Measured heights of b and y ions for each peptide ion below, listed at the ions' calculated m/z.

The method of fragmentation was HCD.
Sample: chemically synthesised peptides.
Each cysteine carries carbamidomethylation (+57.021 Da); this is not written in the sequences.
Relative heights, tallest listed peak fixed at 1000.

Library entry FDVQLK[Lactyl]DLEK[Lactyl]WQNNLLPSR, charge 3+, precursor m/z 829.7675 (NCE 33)
175.119/163 [y1]
180.106/4 [y3^2]
262.151/37 [y2]
263.103/118 [b2]
359.204/1000 [y3]
362.171/68 [b3]
472.288/281 [y4]
490.230/83 [b4]
564.301/6 [y9^2]
585.372/110 [y5]
603.314/82 [b5]
699.415/124 [y6]
785.423/12 [y12^2]
803.430/69 [b6]
813.458/281 [y7]
918.457/52 [b7]
941.516/255 [y8]
999.536/14 [y15^2]
1031.541/39 [b8]
1127.596/178 [y9]
1160.583/54 [b9]
1327.712/45 [y10]
1360.699/30 [b10]
1456.754/18 [y11]
1569.838/9 [y12]
1684.865/9 [y13]

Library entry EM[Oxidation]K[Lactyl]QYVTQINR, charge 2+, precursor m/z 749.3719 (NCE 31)
175.119/1000 [y1]
277.085/77 [b2]
289.162/165 [y2]
402.246/103 [y3]
447.246/11 [y7^2]
477.201/50 [b3]
511.275/24 [y8^2]
530.305/82 [y4]
605.260/63 [b4]
611.333/115 [y9^2]
631.352/304 [y5]
662.316/9 [b10^2]
730.421/224 [y6]
893.484/271 [y7]
1021.543/222 [y8]
1221.659/57 [y9]

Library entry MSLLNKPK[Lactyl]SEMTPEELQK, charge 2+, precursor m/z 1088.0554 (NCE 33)
147.113/129 [y1]
275.171/72 [y2]
388.255/112 [y3]
517.298/58 [y4]
743.393/726 [y6]
744.866/163 [y12^2]
844.441/209 [y7]
975.482/96 [y8]
1015.003/61 [b17^2]
1104.524/136 [y9]
1191.556/244 [y10]
1331.670/112 [b11]
1488.725/1000 [y12]

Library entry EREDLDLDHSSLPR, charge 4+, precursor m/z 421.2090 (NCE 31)
136.589/20 [y2^2]
175.119/613 [y1]
193.132/22 [y3^2]
265.614/21 [b4^2]
272.172/540 [y2]
280.164/61 [y5^2]
286.151/142 [b2]
348.693/376 [y6^2]
385.256/134 [y3]
406.206/468 [y7^2]
415.194/35 [b3]
462.749/314 [y8^2]
472.288/348 [y4]
520.262/888 [y9^2]
530.221/1000 [b4]
559.320/525 [y5]
576.804/55 [y10^2]
643.305/145 [b5]
696.379/126 [y6]
758.332/72 [b6]
811.406/108 [y7]

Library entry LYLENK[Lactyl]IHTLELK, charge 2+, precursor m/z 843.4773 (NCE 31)
147.113/303 [y1]
260.197/407 [y2]
277.155/1000 [b2]
370.719/5 [y6^2]
389.239/98 [y3]
390.239/167 [b3]
502.324/118 [y4]
519.281/79 [b4]
527.319/22 [y8^2]
542.295/15 [b8^2]
584.340/107 [y9^2]
603.371/267 [y5]
633.324/56 [b5]
648.862/125 [y10^2]
649.361/61 [b10^2]
705.404/346 [y11^2]
713.882/13 [b11^2]
740.430/393 [y6]
786.935/83 [y12^2]
833.440/85 [b6]
853.514/311 [y7]
946.524/18 [b7]
1053.630/84 [y8]
1083.583/47 [b8]
1167.673/259 [y9]
1184.631/43 [b9]
1296.716/244 [y10]
1297.715/161 [b10]
1409.800/269 [y11]
1426.758/98 [b11]
1539.842/42 [b12]

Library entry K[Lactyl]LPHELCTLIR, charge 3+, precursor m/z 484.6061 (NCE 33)
175.119/656 [y1]
251.671/18 [y4^2]
274.663/275 [b4^2]
288.203/371 [y2]
314.207/295 [b2]
339.184/481 [b5^2]
395.727/29 [b6^2]
401.287/473 [y3]
411.260/93 [b3]
502.335/1000 [y4]
548.319/319 [b4]
677.362/326 [b5]
790.446/216 [b6]